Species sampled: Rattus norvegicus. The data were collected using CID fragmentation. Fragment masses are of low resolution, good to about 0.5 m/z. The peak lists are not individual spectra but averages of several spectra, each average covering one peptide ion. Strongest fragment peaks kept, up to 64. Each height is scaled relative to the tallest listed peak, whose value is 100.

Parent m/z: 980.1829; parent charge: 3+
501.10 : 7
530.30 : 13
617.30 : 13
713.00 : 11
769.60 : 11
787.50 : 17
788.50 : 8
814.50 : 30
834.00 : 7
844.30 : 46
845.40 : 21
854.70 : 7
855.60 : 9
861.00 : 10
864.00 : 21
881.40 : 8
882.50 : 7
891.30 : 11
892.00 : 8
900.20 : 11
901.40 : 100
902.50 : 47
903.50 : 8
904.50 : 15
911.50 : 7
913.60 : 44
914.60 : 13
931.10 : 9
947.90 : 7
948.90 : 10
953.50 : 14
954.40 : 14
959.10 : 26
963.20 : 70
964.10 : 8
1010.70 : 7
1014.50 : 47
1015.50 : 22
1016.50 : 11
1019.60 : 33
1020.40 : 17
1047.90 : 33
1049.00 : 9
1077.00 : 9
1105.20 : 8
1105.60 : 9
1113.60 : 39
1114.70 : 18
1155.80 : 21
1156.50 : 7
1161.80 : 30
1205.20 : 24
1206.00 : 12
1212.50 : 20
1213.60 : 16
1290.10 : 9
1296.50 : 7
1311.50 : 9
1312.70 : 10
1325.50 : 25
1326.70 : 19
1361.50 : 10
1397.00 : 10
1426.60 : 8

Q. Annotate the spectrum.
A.
  530.30 y6
  617.30 y7
  844.30 y10
  901.40 y11
  1014.50 y12
  1113.60 y13
  1212.50 y14
  1426.60 y16
  861.00 y18^2+
  1155.80 y24^2+
  501.10 b4
  953.50 b8
  814.50 b14^2+
  864.00 b15^2+
  913.60 b16^2+
  963.20 b17^2+
  1019.60 b18^2+
  1047.90 b19^2+
  1077.00 b20^2+
  1105.20 b21^2+
  1161.80 b22^2+
  1205.20 b23^2+
  1290.10 b25^2+
  1325.50 b26^2+
  1361.50 b27^2+
  1397.00 b28^2+
  904.50 b16-H2O^2+
  1010.70 b18-H2O^2+
  787.50 y9 or y17^2+
  845.40 y10 isotope
  902.50 y11 isotope
  1015.50 y12 isotope
  1114.70 y13 isotope
  1213.60 y14 isotope

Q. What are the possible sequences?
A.
1. (+42.01)-TDLEKPNLAGHM(+15.99)FDVVVIGGGISGLAAAK (high, 99%)

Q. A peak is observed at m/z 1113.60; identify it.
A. What appears at m/z 1113.60 is y13, namely the last 13 residues (VIGGGISGLAAAK), charge 1+.

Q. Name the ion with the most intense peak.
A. m/z 901.40 = y11; the last 11 residues (GGGISGLAAAK), charge 1+.